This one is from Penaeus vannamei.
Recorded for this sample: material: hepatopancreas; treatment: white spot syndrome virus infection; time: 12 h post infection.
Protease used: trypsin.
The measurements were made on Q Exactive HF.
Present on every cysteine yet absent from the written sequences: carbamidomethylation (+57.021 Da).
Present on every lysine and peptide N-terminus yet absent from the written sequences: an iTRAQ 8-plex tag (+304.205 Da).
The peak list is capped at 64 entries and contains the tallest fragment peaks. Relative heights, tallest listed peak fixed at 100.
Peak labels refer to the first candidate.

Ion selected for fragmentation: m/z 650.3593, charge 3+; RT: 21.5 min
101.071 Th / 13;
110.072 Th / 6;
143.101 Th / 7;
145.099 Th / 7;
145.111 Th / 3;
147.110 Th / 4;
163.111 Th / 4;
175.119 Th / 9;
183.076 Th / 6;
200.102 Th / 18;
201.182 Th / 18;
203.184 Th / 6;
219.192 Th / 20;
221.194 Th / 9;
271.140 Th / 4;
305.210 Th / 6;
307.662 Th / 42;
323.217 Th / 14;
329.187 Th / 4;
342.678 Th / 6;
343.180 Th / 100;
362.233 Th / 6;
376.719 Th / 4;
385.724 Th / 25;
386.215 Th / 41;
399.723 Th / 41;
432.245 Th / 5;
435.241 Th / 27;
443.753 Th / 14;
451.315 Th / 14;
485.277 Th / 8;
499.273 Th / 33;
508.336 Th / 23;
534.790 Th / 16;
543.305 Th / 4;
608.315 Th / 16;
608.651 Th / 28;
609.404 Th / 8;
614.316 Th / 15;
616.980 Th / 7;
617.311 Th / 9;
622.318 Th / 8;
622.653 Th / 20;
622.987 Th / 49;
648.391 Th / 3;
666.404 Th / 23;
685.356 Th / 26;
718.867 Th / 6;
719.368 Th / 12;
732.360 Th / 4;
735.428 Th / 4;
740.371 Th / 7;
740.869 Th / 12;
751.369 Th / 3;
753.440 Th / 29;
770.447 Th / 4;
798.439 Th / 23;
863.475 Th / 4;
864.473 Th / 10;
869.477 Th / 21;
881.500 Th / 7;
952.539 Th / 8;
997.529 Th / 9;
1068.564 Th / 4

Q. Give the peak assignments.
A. y1 +K 451.315 | y2 +G 508.336 | y4 +GT 666.404 | y5 +S 753.440 | y6 +Q 881.500 | y7 +A 952.539 | b1 +G 362.233 | b3 +HD 614.316 | b3(2+) 307.662 | b4 +A 685.356 | b4(2+) 343.180 | b5 +I 798.439 | b5(2+) 399.723 | b6 +A 869.477 | b6(2+) 435.241 | b7 +Q 997.529 | b7(2+) 499.273 | b8 +A 1068.564 | b8(2+) 534.790 | y4-18 648.391 | y5-18 735.428 | y6-18 863.475 | y6-17 864.473 | y6-18(2+) 432.245 | b13-18(2+) 740.869 | a5 770.447 | int(AQ) 200.102 | int(AQA) 271.140 | Q immonium 101.071 | H immonium 110.072 | cleaved tag 305.210

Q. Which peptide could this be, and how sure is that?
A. GHDAIAQAQSGTGK
Match confidence: near certain, 99%

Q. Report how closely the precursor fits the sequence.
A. Theory gives m/z 650.3602; the error is then -1.4 ppm.

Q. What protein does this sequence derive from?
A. Eukaryotic initiation factor 4A (U5YDS9), residues 92 to 105 (other genes whose proteins hold it: 2).

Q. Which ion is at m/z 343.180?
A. The peak at m/z 343.180 is the ion b4(2+), which here means the first 4 residues (GHDA), charge 2+.